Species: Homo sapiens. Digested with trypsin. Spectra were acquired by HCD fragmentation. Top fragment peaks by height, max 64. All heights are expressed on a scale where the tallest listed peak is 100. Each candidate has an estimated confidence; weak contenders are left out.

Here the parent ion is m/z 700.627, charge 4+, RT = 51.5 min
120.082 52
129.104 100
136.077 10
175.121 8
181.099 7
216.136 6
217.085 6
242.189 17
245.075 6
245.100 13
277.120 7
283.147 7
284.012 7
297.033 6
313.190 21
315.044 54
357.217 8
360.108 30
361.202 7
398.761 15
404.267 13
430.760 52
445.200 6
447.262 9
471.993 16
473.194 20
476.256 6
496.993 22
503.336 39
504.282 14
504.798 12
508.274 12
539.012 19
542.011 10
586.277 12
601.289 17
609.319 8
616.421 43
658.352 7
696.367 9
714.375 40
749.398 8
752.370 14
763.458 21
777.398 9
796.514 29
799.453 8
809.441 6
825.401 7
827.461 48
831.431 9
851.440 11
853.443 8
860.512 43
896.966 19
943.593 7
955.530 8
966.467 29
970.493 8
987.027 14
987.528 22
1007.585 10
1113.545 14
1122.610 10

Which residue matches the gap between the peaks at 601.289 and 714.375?
Between the peaks lies a gap of 113.086, matching leucine or isoleucine (L/I), for which the residue mass is 113.084.

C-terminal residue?
Lysine [K].

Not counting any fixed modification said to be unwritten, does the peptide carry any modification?
Yes. Reportable: oxidation on M18.

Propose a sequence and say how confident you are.
LKDEDLLPSKYFEVDFPM[Oxidation]IVTRK [0.99]

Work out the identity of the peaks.
120.082 (immonium F); 129.104 (y1-H2O); 136.077 (immonium Y); 216.136 (internal SK); 242.189 (b2); 245.100 (internal PM[Oxidation]); 277.120 (internal FE); 313.190 (internal PSK); 357.217 (b3); 360.108 (internal DED); 398.761 (y7-CH4SO++); 404.267 (y3); 430.760 (y7++); 473.194 (internal DEDL); 476.256 (internal PSKY); 503.336 (y4); 601.289 (b5); 616.421 (y5); 658.352 (y16+++); 696.367 (p-NH3++++); 714.375 (b6); 749.398 (y12++); 752.370 (internal PSKYFE); 763.458 (y6); 796.514 (y7-CH4SO); 827.461 (b7); 853.443 (y21+++); 860.512 (y7); 896.966 (b15++); 970.493 (b16++); 987.027 (y16++); 987.528 (y16++ iso1); 1007.585 (y8); 1122.610 (y9)